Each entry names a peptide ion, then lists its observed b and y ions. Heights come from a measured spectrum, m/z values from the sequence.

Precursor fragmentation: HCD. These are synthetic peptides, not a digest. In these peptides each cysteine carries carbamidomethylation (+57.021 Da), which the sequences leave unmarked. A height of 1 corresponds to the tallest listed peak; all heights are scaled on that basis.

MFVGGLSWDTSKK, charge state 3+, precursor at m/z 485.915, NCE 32
147.11:0.88 y1
275.21:0.11 y2
279.12:1.00 b2
289.66:0.02 y5++
362.24:0.16 y3
378.18:0.08 b3
382.70:0.03 y6++
426.22:0.28 y7++
463.29:0.63 y4
482.76:0.11 y8++
492.23:0.01 b5
511.27:0.28 y9++
539.78:0.93 y10++
578.31:0.64 y5
589.31:0.75 y11++
662.85:0.19 y12++
764.39:0.55 y6
851.43:0.98 y7
964.51:0.05 y8
1021.53:0.16 y9
1078.55:0.94 y10
1177.62:0.03 y11

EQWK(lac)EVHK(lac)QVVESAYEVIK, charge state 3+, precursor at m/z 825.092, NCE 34
147.11:0.54 y1
258.11:0.70 b2
260.20:0.61 y2
326.19:0.02 y5++
359.27:0.40 y3
444.19:0.08 b3
488.31:0.27 y4
605.30:0.09 b8++
644.30:0.03 b4
651.37:0.30 y5
669.33:0.03 b9++
718.86:0.06 b10++
722.41:0.24 y6
773.35:0.04 b5
801.43:0.32 y13++
809.44:0.66 y7
850.96:0.14 y14++
915.49:0.22 y15++
938.48:1.00 y8
1009.47:0.06 b7
1015.54:0.40 y16++
1037.55:0.99 y9
1108.58:0.36 y17++
1136.62:0.46 y10
1209.59:0.08 b8
1264.68:0.36 y11
1337.65:0.09 b9
1436.72:0.05 b10
1464.79:0.32 y12
1601.85:0.12 y13
1700.92:0.04 y14

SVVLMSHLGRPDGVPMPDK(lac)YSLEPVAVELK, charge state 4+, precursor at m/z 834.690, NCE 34
147.11:0.06 y1
187.11:0.15 b2
260.20:0.10 y2
286.18:0.24 b3
378.24:0.14 y7++
389.24:0.14 y3
399.26:0.11 b4
488.31:0.13 y4
530.30:0.03 b5
559.34:0.21 y5
617.33:0.02 b6
646.84:0.02 b12++
658.41:0.06 y6
675.35:0.08 b13++
724.89:0.37 b14++
754.39:0.06 b7
755.47:1.00 y7
773.41:0.13 b15++
838.93:0.39 b16++
867.48:0.13 b8
884.51:0.30 y8
895.97:0.02 y15++
924.50:0.02 b9
944.49:0.03 y16++
944.97:0.27 b18++
997.59:0.19 y9
1045.03:0.27 b19++
1080.60:0.12 b10
1083.57:0.02 y29+++
1084.62:0.39 y10
1126.56:0.07 b20++
1170.08:0.03 b21++
1247.69:0.14 y11
1291.14:0.04 b23++
1292.68:0.11 b12
1448.77:0.27 b14
1676.86:0.10 b16

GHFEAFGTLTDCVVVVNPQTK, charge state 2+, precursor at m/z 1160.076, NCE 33
195.09:0.84 b2
248.16:0.18 y2
342.16:0.56 b3
471.20:0.33 b4
473.27:1.00 y4
542.24:0.54 b5
587.31:0.56 y5
686.38:0.28 y6
689.30:0.27 b6
746.33:0.12 b7
785.45:0.19 y7
847.37:0.16 b8
884.52:0.12 y8
960.46:0.13 b9
1143.62:0.09 y10
1176.53:0.09 b11
1258.65:0.09 y11
1336.56:0.10 b12
1359.69:0.13 y12
1435.63:0.09 b13
1534.70:0.22 b14
1630.85:0.16 y15
1633.77:0.12 b15

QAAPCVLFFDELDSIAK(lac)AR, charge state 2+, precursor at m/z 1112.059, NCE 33
175.12:0.86 y1
200.10:1.00 b2
246.16:0.44 y2
271.14:0.88 b3
368.19:0.32 b4
446.27:0.19 y3
517.31:0.44 y4
717.43:0.88 y6
832.45:0.23 y7
945.54:0.12 y8
1074.58:0.32 y9
1189.61:0.20 y10
1336.67:0.22 y11
1483.74:0.14 y12

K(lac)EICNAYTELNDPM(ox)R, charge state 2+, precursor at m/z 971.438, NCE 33
175.12:0.31 y1
330.17:0.59 b2
419.21:0.43 y3
443.25:0.28 b3
534.23:0.07 y4
648.28:0.05 y5
704.82:0.06 b11++
761.36:0.07 y6
871.38:0.11 y14++
890.40:1.00 y7
991.45:0.16 y8
1154.51:0.17 y9
1225.55:0.09 y10
1339.59:0.10 y11

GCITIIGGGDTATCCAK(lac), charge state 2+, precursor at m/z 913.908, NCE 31
331.14:0.62 b3
432.19:0.25 b4
585.23:0.36 y11++
658.36:0.18 b6
698.32:0.08 y13++
715.38:0.22 b7
782.32:1.00 y6
829.42:0.12 b9
998.39:0.51 y8
1045.50:0.49 b11
1112.43:0.41 y10
1169.46:0.49 y11
1609.76:0.31 y15

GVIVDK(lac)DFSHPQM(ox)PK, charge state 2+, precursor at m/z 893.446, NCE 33
147.11:0.09 y1
157.10:0.25 b2
244.17:0.44 y2
270.18:1.00 b3
369.25:0.08 b4
391.20:0.17 y3
484.28:0.05 b5
494.24:0.02 y8++
519.26:0.06 y4
616.31:0.92 y5
651.81:0.10 y10++
684.39:0.03 b6
709.32:0.11 y11++
753.37:0.10 y6
758.86:0.13 y12++
799.42:0.04 b7
815.40:0.08 y13++
840.40:0.15 y7
987.47:0.20 y8
1033.52:0.03 b9
1102.50:0.25 y9
1170.58:0.13 b10
1302.61:0.10 y10
1395.69:0.06 b12
1417.64:0.30 y11
1516.71:0.14 y12
1542.73:0.05 b13
1629.79:0.02 y13

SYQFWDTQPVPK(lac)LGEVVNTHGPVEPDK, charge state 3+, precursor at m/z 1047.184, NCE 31
147.11:0.44 y1
251.10:0.39 b2
359.19:0.30 y3
379.16:0.69 b3
488.24:0.09 y4
526.23:0.47 b4
712.31:0.09 b5
741.38:0.19 y7
827.34:0.12 b6
860.42:0.02 b14++
895.97:0.07 y16++
928.38:0.24 b7
944.49:1.00 y17++
979.48:0.21 y9
994.03:0.06 y18++
1042.55:0.86 y19++
1056.44:0.02 b8
1093.53:0.11 y10
1157.11:0.10 y21++
1192.60:0.13 y11
1214.62:0.07 y22++
1307.66:0.18 y23++
1349.62:0.09 b11
1381.20:0.11 y24++
1477.73:0.38 y14
1590.81:0.17 y15
1887.98:0.25 y17

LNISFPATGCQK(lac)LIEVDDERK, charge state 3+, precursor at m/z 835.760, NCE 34
147.11:0.10 y1
228.13:1.00 b2
303.21:0.07 y2
341.22:0.10 b3
428.25:0.06 b4
432.26:0.33 y3
547.28:0.16 y4
575.32:0.02 b5
662.31:0.17 y5
761.38:0.17 y6
890.42:0.45 y7
901.48:0.02 b9
1003.51:0.38 y8
1061.51:0.17 b10
1116.59:0.31 y9
1180.08:0.01 b20++
1316.71:0.18 y10
1444.76:0.07 y11
1502.77:0.05 b13
1661.82:0.06 y13

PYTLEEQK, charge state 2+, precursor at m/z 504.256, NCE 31
147.11:0.42 y1
261.12:0.42 b2
275.17:0.64 y2
323.67:0.02 y5++
362.17:0.25 b3
374.20:0.01 y6++
404.21:0.17 y3
455.73:0.03 y7++
533.26:0.20 y4
604.30:0.10 b5
646.34:0.27 y5
733.34:0.05 b6
747.39:1.00 y6
861.40:0.01 b7
910.45:0.63 y7

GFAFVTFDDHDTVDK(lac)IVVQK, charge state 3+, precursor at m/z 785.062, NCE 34
147.11:0.33 y1
205.10:1.00 b2
275.17:0.29 y2
276.13:0.89 b3
374.24:0.39 y3
423.20:0.06 b4
473.31:0.33 y4
586.39:0.09 y5
677.37:0.13 y11++
865.93:0.19 y14++
901.54:0.15 y7
916.46:0.33 y15++
965.99:0.16 y16++
1101.65:0.12 y9
1216.68:0.09 y10

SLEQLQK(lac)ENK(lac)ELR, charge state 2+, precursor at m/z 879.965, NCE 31
175.12:0.51 y1
201.12:1.00 b2
288.20:0.27 y2
330.17:0.33 b3
417.25:0.28 y3
458.22:0.41 b4
530.79:0.05 y7++
571.31:0.20 b5
594.81:0.03 y8++
617.36:0.29 y4
651.36:0.03 y9++
699.37:0.13 b6
715.39:0.09 y10++
731.40:0.52 y5
860.45:0.88 y6
899.48:0.06 b7
1060.56:0.67 y7
1188.62:0.73 y8
1301.71:0.42 y9
1429.76:0.16 y10
1558.81:0.07 y11